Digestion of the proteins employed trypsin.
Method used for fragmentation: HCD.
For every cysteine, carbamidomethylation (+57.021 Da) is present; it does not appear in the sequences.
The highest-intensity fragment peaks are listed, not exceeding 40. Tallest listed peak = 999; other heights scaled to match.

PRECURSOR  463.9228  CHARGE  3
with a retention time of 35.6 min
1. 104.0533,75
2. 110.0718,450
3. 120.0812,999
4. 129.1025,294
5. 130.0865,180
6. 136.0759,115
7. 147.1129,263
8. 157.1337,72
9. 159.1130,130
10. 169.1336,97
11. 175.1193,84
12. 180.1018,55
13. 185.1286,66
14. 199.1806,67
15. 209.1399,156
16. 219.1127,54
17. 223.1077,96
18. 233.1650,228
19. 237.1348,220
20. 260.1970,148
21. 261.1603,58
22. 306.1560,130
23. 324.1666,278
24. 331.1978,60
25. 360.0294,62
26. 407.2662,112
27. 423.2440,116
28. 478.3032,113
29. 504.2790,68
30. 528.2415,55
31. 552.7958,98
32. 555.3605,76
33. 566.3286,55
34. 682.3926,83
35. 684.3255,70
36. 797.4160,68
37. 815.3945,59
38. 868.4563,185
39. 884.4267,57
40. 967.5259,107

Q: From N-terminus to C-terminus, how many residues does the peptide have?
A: A total of 13 residues.

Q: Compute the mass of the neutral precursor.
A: 1388.747 Da, calculated as (m/z − 1.00728) × 3.

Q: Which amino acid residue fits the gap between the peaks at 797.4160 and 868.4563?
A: The two peaks differ by 71.0403; this matches alanine (A), residue mass 71.0371.

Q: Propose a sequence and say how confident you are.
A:
* VSVHVADGFAFLK - confident, 99%

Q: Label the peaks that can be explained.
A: 110.07 = Imm-H; 120.08 = Imm-F; 129.10 = y1-H2O; 130.09 = y1-NH3; 147.11 = y1; 159.11 = a2; 209.14 = int. VH-CO; 219.11 = int. FA; 233.17 = int. FL-CO; 237.13 = int. VH; 260.20 = y2; 261.16 = int. FL; 306.16 = int. SVH-H2O; 324.17 = int. SVH; 407.27 = y3; 478.30 = y4; 552.80 = y10 2+; 682.39 = y6; 797.42 = y7; 868.46 = y8; 967.53 = y9

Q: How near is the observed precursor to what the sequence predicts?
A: The m/z calculates to 463.9224, so the error is +1.0 ppm.

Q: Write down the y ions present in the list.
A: y1, y2, y3, y4, y6, y7, y8, y9 and y10.

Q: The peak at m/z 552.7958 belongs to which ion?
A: m/z 552.7958 corresponds to y10 2+, i.e. the last 10 residues (HVADGFAFLK), charge 2+.